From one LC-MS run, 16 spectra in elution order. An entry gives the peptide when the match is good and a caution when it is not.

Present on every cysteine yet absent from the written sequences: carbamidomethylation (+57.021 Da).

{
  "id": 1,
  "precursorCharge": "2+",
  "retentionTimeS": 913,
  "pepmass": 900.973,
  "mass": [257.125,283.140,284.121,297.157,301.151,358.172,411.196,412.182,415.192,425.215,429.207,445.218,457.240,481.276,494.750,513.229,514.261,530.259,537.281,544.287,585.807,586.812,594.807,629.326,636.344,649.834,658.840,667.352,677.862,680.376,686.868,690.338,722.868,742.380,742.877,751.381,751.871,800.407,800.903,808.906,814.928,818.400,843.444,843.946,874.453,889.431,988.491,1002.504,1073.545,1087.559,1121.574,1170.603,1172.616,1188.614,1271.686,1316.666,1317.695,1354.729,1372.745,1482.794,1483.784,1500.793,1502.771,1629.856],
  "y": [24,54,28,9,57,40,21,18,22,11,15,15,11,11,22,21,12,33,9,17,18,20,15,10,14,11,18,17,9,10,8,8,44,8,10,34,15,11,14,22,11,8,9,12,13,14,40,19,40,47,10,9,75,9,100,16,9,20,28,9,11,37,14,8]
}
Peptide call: ALPAGAQAGHQAVVTQQGP (99%)
Peaks accounted for: 257.125 internal QQ, 283.140 y3-H2O, 284.121 y3-NH3, 297.157 internal PAGA, 301.151 y3, 358.172 internal TQQ, 411.196 y4-H2O, 412.182 y4-NH3, 415.192 internal TQQG, 425.215 internal PAGAQ, 429.207 y4, 457.240 internal VTQQ, 481.276 b6, 513.229 y5-NH3, 530.259 y5, 537.281 b12 2+, 586.812 b13 2+, 629.326 y6, 636.344 b14 2+, 677.862 b15-H2O 2+, 680.376 b8, 686.868 b15 2+, 742.380 b16-NH3 2+, 742.877 b16-NH3 2+ M+1, 751.381 y16-H2O 2+, 751.871 y16-NH3 2+, 800.407 y17-NH3 2+, 800.903 y17-NH3 2+ M+1, 808.906 y17 2+, 814.928 b17 2+, 843.444 b18 2+, 843.946 b18 2+ M+1, 874.453 b10, 1002.504 b11, 1073.545 b12, 1121.574 y11, 1172.616 b13, 1271.686 b14, 1354.729 b15-H2O, 1372.745 b15, 1482.794 b16-H2O, 1483.784 b16-NH3, 1500.793 b16

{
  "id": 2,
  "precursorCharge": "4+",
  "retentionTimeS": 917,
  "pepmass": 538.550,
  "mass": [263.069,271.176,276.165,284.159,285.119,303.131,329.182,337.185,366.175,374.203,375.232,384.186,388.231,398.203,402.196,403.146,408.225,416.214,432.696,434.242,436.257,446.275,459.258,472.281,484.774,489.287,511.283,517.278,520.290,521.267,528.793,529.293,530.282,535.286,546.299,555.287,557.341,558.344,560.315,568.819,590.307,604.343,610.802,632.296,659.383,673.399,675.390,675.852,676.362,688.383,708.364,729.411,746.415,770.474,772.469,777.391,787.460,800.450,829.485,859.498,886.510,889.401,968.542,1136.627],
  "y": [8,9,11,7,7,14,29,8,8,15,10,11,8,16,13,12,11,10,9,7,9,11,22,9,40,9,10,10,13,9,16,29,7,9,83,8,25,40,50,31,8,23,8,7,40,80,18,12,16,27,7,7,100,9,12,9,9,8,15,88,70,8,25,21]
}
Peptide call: VAAPPPAATPAAPAPAAEKPVEK (90%)
Peaks accounted for: 329.182 internal AEK, 337.185 internal AAPP, 408.225 internal PAAPA, 434.242 internal PPPAA, 436.257 b5, 459.258 y14 3+, 472.281 y4, 484.774 y9 2+, 511.283 y10-H2O 2+, 520.290 y10 2+, 535.286 internal PPPAAT, 560.315 y11-NH3 2+, 568.819 y11 2+, 604.343 b7, 675.390 b8, 688.383 y14 2+, 729.411 y6, 800.450 y7, 968.542 y9, 1136.627 y11

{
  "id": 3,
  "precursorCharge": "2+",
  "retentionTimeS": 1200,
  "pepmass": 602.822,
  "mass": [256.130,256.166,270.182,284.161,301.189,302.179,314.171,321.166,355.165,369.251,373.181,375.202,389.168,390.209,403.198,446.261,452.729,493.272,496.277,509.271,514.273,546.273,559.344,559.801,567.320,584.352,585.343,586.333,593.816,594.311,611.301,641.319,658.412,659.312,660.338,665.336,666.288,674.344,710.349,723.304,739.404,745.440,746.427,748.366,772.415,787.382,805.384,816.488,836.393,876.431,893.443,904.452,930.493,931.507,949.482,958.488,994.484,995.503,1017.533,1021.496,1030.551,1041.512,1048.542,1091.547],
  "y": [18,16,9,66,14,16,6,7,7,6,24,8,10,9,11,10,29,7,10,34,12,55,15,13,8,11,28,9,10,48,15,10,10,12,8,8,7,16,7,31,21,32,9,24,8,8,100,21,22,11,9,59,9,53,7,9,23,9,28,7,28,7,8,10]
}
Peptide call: VGVLLGGM[+15.9949]SAER (85%); else SSVDASVLEVAK (5%)
More than one peptide fits the precursor and some of the fragments.
Peaks accounted for (top candidate): 256.166 b3, 369.251 b4, 375.202 y3, 593.816 p-H2O 2+, 594.311 p-NH3 2+, 659.312 y7-CH4SO, 666.288 y6, 723.304 y7, 836.393 y8, 949.482 y9, 1030.551 y10-H2O, 1048.542 y10

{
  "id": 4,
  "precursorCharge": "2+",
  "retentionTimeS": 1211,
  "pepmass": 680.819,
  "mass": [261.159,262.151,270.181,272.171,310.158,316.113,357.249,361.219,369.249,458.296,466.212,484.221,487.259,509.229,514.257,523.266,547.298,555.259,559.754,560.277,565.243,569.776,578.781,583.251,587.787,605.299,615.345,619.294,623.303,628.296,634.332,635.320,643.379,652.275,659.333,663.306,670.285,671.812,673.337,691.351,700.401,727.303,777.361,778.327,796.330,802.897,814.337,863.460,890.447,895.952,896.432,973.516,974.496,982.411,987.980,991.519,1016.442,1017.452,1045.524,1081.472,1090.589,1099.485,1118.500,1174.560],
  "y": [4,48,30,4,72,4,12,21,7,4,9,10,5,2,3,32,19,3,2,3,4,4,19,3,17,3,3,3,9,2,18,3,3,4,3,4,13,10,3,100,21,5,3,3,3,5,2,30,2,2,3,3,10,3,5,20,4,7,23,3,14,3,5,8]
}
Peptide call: DAEK[+226.0776]GSWVSR (90%)
Peaks accounted for: 262.151 y2, 316.113 b3, 361.219 y3, 466.212 internal EK[+226.0776]-H2O, 484.221 internal EK[+226.0776], 514.257 y7-H2O 2+, 523.266 y7 2+, 547.298 y4, 555.259 internal AEK[+226.0776], 578.781 y8-H2O 2+, 587.787 y8 2+, 623.303 y9 2+, 634.332 y5, 652.275 b4-H2O, 670.285 b4, 671.812 p-H2O 2+, 673.337 y6-H2O, 691.351 y6, 727.303 b5, 796.330 b6-H2O, 814.337 b6, 982.411 b7-H2O, 1045.524 y7, 1081.472 b8-H2O, 1099.485 b8, 1174.560 y8

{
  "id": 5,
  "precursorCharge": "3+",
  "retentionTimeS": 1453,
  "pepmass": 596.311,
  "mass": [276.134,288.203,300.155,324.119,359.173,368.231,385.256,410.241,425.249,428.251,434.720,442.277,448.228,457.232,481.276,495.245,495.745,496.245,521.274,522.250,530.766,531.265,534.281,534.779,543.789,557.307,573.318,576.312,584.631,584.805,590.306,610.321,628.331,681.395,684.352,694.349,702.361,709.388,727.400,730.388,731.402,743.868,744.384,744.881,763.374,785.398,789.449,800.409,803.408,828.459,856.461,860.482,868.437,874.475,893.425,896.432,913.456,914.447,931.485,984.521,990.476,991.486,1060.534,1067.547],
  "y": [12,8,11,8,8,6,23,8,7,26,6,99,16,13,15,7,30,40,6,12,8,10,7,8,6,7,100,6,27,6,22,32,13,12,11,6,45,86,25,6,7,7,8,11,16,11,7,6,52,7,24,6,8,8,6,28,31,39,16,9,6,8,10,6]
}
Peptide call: EAVKAEVFQT[-18.0106]EMGPLR (30%)
Peaks accounted for: 276.134 internal FQ, 288.203 y2, 300.155 b3, 359.173 internal FQT[-18.0106], 368.231 y3-NH3, 385.256 y3, 410.241 b4-H2O, 425.249 y4-NH3, 428.251 b4, 442.277 y4, 448.228 y8-H2O 2+, 457.232 y8 2+, 481.276 b5-H2O, 522.250 y9-NH3 2+, 530.766 y9 2+, 531.265 y9 2+ M+1, 534.281 b10-H2O 2+, 534.779 b10-H2O 2+ M+1, 573.318 y5, 590.306 p-H2O 3+, 610.321 b6-H2O, 628.331 b6, 684.352 y6-H2O, 702.361 y6, 709.388 b7-H2O, 727.400 b7, 744.384 y13 2+, 744.881 y13 2+ M+1, 785.398 y7, 856.461 b8-H2O, 874.475 b8, 896.432 y8-NH3, 913.456 y8, 984.521 b9-H2O, 1060.534 y9, 1067.547 b10-H2O

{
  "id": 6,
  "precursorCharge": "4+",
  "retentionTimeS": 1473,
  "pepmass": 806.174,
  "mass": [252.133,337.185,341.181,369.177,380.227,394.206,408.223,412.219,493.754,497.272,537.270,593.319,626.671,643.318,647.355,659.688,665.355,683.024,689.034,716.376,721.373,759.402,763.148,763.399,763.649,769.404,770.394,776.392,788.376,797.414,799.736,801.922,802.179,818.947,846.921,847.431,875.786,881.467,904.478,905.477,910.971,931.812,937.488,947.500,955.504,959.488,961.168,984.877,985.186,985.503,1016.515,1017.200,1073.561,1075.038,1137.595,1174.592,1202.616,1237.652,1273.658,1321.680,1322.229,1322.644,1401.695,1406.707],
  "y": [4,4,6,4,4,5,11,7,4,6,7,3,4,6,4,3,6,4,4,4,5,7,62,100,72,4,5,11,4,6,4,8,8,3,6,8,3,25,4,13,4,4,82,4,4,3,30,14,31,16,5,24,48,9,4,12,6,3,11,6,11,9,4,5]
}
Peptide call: ATPAAPAPAAEKPVEKPGHQVTSPFVGTFYR (90%)
Peaks accounted for: 252.133 b3-H2O, 337.185 internal PAAP, 341.181 b4, 369.177 internal PAAE, 394.206 b5-H2O, 408.223 internal PAAPA, 412.219 b5, 493.754 y8 2+, 497.272 internal PAAEK, 537.270 y9 2+, 643.318 y5, 763.148 y29 4+, 763.399 y29 4+ M+1, 763.649 y29 4+ M+2, 801.922 p-NH3 4+, 802.179 p-NH3 4+ M+1, 846.921 y15 2+, 881.467 y24 3+, 910.971 b19 2+, 937.488 y26 3+, 961.168 y27 3+, 1016.515 b30 3+, 1017.200 y29 3+, 1073.561 y9, 1137.595 y20 2+, 1174.592 y10, 1237.652 y22 2+, 1273.658 y11, 1321.680 y24 2+, 1401.695 y12

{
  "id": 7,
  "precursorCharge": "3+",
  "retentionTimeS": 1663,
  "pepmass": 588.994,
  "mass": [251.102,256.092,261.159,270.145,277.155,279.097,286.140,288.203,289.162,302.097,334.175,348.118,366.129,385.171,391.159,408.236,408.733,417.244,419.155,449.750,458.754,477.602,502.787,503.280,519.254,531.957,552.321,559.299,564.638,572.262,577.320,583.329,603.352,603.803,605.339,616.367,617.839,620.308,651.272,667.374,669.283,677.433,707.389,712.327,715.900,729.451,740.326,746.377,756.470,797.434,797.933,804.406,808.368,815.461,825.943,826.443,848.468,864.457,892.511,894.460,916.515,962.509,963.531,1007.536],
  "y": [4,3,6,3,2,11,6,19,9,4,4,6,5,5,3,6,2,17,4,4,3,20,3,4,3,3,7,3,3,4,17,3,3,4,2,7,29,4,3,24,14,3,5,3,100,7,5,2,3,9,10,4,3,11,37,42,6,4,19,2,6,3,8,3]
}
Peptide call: IGYPVMVRPSYVLGGR as its M+1 isotope (99%)
Peaks accounted for: 251.102 internal SY, 289.162 y3, 334.175 b3, 449.750 b8-H2O 2+, 458.754 b8 2+, 477.602 y13 3+, 502.787 y9 2+, 531.957 y14 3+, 552.321 y10 2+, 617.839 y11 2+, 667.374 y12 2+, 707.389 y13-NH3 2+, 715.900 y13 2+, 797.434 y14 2+, 797.933 y14 2+ M+1, 825.943 y15 2+, 826.443 y15 2+ M+1, 848.468 y8, 916.515 b8

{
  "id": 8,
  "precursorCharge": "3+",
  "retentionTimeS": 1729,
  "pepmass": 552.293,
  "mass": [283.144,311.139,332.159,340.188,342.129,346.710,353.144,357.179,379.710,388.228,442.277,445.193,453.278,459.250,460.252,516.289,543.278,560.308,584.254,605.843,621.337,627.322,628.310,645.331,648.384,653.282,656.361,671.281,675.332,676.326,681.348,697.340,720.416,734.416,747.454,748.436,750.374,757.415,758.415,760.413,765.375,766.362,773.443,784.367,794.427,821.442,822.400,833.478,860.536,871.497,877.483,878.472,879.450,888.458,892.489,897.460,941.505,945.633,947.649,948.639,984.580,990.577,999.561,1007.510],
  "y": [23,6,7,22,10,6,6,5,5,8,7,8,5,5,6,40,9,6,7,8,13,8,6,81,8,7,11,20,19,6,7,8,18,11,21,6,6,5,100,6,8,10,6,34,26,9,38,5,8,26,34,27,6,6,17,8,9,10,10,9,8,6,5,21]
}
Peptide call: SIEDPELILEQNVR (99%)
Peaks accounted for: 340.188 internal PEL, 342.129 internal EDP, 379.710 y6 2+, 388.228 y3, 445.193 b4, 516.289 y4, 605.843 y10 2+, 627.322 y5-H2O, 628.310 y5-NH3, 645.331 y5, 653.282 b6-H2O, 671.281 b6, 758.415 y6, 766.362 b7-H2O, 784.367 b7, 871.497 y7, 879.450 b8-H2O, 897.460 b8, 984.580 y8

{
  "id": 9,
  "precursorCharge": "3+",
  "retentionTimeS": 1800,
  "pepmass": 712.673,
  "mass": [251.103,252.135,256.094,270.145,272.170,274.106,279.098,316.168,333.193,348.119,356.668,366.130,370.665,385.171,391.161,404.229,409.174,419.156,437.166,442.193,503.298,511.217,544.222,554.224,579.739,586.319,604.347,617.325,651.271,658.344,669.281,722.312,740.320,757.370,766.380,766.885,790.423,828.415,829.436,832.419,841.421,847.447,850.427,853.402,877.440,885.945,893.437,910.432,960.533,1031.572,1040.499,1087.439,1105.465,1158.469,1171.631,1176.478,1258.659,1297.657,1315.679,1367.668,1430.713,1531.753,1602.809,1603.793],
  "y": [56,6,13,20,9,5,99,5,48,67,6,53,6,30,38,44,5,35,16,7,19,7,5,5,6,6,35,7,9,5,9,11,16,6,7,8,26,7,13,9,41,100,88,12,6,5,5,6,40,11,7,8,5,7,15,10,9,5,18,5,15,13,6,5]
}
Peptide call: YDSAPATDGSGT[-18.0106]ALGWTVAWK (75%); else YDSAPATDGS[-18.0106]GTALGWTVAWK (10%)
Localization is not certain.
Peaks accounted for (top candidate): 251.103 a2, 252.135 internal PAT-H2O, 256.094 internal DSA-H2O, 270.145 internal PAT, 274.106 internal DSA, 279.098 b2, 316.168 y2-NH3, 333.193 y2, 348.119 b3-H2O, 366.130 b3, 385.171 internal PATD, 404.229 y3, 409.174 a4, 419.156 b4-H2O, 437.166 b4, 442.193 internal PATDG, 503.298 y4, 586.319 y11 2+, 604.347 y5, 658.344 y13 2+, 757.370 y15-H2O 2+, 766.380 y15 2+, 766.885 y15 2+ M+1, 790.423 y6, 829.436 y7-H2O, 841.421 y17-H2O 2+, 847.447 y7, 850.427 y17 2+, 877.440 y18-NH3 2+, 885.945 y18 2+, 960.533 y8, 1031.572 y9, 1087.439 b12-H2O, 1158.469 b13-H2O, 1171.631 y11, 1176.478 b13, 1258.659 y12, 1297.657 y13-H2O, 1315.679 y13, 1430.713 y14, 1531.753 y15, 1602.809 y16

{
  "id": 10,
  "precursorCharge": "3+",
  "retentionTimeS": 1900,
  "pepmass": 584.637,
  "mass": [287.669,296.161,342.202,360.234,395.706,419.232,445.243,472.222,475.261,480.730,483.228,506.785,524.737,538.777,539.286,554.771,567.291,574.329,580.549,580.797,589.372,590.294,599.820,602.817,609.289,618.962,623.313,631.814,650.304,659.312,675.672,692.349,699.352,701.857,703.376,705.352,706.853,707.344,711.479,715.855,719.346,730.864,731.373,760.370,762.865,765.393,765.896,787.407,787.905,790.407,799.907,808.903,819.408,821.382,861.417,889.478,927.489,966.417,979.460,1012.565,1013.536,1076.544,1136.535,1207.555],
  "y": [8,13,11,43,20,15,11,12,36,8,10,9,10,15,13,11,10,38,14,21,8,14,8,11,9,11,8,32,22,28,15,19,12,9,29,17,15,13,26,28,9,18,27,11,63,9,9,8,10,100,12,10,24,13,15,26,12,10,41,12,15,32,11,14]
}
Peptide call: ILDFWGEVVQM[+15.9949]NRK as its M+1 isotope (99%)
Peaks accounted for: 342.202 b3, 472.222 internal WGEV, 538.777 y9 2+, 599.820 y10-CH4SO 2+, 623.313 y10-NH3 2+, 631.814 y10 2+, 692.349 y5, 705.352 y11 2+, 730.864 y12-CH4SO 2+, 731.373 y12-CH4SO 2+ M+1, 762.865 y12 2+, 787.407 y13-CH4SO 2+, 787.905 y13-CH4SO 2+ M+1, 819.408 y13 2+, 861.417 b7, 1076.544 y9

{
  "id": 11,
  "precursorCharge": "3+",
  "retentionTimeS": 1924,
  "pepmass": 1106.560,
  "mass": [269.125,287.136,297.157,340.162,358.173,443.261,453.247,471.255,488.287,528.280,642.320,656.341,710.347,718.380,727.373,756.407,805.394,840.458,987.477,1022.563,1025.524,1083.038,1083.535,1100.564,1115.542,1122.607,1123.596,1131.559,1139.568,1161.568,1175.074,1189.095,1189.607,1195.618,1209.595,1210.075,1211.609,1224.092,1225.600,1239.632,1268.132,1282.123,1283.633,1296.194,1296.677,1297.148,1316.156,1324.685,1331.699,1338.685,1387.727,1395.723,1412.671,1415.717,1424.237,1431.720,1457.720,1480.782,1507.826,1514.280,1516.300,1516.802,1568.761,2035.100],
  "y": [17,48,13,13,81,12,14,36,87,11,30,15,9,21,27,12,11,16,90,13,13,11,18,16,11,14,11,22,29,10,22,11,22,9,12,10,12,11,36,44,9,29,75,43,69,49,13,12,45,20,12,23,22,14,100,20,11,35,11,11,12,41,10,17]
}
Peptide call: ASQALGQALTVLDRPVEGVEPAQPGDTEPPFK (90%)
Peaks accounted for: 269.125 b3-H2O, 287.136 b3, 297.157 internal PAQ, 340.162 b4-H2O, 358.173 b4, 443.261 a5, 453.247 b5-H2O, 471.255 b5, 488.287 y4, 528.280 b6, 642.320 y12 2+, 656.341 b7, 710.347 b8-NH3, 718.380 y6, 727.373 b8, 840.458 b9, 987.477 y9, 1022.563 b11-H2O, 1025.524 y19 2+, 1083.038 y20 2+, 1083.535 y20 2+ M+1, 1100.564 p-H2O 3+, 1115.542 y10, 1139.568 y21 2+, 1189.095 y22 2+, 1239.632 y23 2+, 1283.633 y12, 1296.194 y24 2+, 1331.699 y25 2+, 1395.723 y26 2+, 1412.671 y13, 1415.717 b28 2+, 1424.237 y27 2+, 1480.782 y28 2+, 1516.300 y29 2+, 1568.761 y15, 2035.100 b20

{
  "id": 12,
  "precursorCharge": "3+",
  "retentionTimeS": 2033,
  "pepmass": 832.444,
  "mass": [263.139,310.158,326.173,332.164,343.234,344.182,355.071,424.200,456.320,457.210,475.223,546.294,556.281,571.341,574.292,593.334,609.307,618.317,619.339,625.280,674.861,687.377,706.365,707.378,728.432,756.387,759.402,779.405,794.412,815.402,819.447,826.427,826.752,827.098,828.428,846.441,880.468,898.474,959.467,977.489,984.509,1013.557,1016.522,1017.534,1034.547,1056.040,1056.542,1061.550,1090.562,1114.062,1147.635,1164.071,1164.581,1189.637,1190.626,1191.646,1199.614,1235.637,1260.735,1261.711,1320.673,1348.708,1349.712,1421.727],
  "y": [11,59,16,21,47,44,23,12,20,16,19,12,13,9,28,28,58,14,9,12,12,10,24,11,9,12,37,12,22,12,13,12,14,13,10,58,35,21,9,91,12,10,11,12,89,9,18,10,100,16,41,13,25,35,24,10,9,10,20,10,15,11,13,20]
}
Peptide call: HGVSLVSGGSK[+226.0776]LLGGTLSTELTR (40%)
Peaks accounted for: 326.173 internal TEL-H2O, 344.182 internal TEL, 593.334 b6, 609.307 b11-H2O 2+, 618.317 b11 2+, 619.339 y5, 674.861 b12 2+, 706.365 y6, 779.405 b15-H2O 2+, 794.412 b9, 819.447 y7, 1016.522 y10-H2O, 1017.534 y10-NH3, 1034.547 y10, 1147.635 y11, 1235.637 b11, 1260.735 y12, 1348.708 b12, 1349.712 b12 M+1

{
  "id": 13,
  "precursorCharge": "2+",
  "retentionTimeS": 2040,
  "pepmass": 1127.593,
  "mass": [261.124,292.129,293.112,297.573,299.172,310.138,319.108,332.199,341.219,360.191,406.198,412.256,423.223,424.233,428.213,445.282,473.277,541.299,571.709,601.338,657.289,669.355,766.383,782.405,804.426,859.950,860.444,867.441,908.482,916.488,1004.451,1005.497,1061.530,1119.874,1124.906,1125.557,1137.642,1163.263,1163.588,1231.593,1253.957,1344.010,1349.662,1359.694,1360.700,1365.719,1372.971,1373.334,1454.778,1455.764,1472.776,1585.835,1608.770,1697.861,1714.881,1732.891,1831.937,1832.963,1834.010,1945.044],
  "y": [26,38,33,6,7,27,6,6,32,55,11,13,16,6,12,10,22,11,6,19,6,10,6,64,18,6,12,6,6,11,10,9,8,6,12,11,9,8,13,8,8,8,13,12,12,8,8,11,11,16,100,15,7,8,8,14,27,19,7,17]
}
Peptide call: INLAEQGYDLNKIPYVIQY (99%)
Peaks accounted for: 261.124 internal PY, 292.129 y2-H2O, 293.112 y2-NH3, 299.172 internal NLA, 310.138 y2, 341.219 b3, 360.191 internal PYV, 406.198 y3-NH3, 412.256 b4, 423.223 y3, 428.213 internal NLAE, 473.277 internal IPYV, 541.299 b5, 601.338 internal PYVIQ, 669.355 b6, 782.405 y6, 916.488 b16 2+, 1004.451 b9, 1005.497 y17-NH3 2+, 1137.642 y9, 1231.593 b11, 1359.694 b12, 1360.700 b12 M+1, 1365.719 y11, 1454.778 b13-H2O, 1455.764 b13-NH3, 1472.776 b13, 1585.835 y13, 1714.881 b15-H2O, 1732.891 b15, 1831.937 b16, 1945.044 b17

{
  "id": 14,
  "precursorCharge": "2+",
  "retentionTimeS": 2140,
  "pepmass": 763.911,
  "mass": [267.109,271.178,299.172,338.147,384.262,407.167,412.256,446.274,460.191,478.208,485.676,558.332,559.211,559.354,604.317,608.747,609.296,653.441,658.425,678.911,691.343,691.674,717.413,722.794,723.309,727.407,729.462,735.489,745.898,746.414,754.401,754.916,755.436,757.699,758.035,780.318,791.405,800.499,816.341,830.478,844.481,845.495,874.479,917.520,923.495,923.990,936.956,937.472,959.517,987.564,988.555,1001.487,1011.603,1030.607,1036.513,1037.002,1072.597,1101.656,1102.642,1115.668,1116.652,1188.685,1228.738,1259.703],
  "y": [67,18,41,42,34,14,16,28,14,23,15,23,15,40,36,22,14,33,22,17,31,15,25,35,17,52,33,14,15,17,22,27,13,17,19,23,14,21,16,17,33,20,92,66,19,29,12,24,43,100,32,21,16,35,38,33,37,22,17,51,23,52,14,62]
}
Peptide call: EHASALSLLGMLQR as its M+1 isotope (99%)
Peaks accounted for: 267.109 b2, 338.147 b3, 407.167 b4-H2O, 478.208 b5-H2O, 604.317 y5, 609.296 b6, 717.413 y6, 754.401 p-H2O 2+, 791.405 b8-H2O, 830.478 y7, 917.520 y8, 1030.607 y9, 1101.656 y10, 1188.685 y11, 1259.703 y12

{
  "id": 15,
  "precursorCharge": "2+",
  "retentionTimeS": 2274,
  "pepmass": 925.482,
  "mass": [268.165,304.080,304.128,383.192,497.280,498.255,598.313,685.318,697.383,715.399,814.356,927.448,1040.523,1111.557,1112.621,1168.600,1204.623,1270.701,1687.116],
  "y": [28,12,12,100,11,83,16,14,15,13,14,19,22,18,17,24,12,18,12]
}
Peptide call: DIAEANAELLAQLPGIDP (90%)
Peaks accounted for: 268.165 internal LPG, 383.192 y4-H2O, 498.255 y5, 685.318 b7, 814.356 b8, 927.448 b9, 1040.523 b10, 1111.557 b11

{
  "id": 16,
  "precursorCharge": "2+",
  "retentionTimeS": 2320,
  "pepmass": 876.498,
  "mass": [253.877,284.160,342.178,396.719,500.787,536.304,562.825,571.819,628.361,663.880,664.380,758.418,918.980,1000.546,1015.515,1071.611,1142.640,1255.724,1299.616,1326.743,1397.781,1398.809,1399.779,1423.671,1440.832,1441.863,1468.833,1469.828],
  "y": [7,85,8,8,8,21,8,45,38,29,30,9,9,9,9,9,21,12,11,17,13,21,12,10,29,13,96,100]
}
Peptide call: RMTGLLTQVAALAAAPAP (90%)
Peaks accounted for: 284.160 y3, 500.787 b9 2+, 536.304 b10 2+, 562.825 b11-H2O 2+, 571.819 b11 2+, 628.361 b12 2+, 663.880 b13 2+, 664.380 b13 2+ M+1, 1000.546 b9, 1071.611 b10, 1142.640 b11, 1255.724 b12, 1326.743 b13, 1397.781 b14, 1440.832 a15, 1468.833 b15, 1469.828 b15 M+1

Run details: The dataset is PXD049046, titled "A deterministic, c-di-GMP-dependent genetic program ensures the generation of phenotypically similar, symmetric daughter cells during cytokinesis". This sample is of Myxococcus xanthus origin. Experimental condition: material: cells; treatment: biotin 100 µM and cephalexin 35 µg/ml; time: 4 h; medium: 1% CTT liquid medium; extract: streptavidin enrichment of biotinylated proteins, on-bead tryptic digest. Digestion protease: trypsin. Spectra were recorded on Orbitrap Exploris 480 using HCD fragmentation.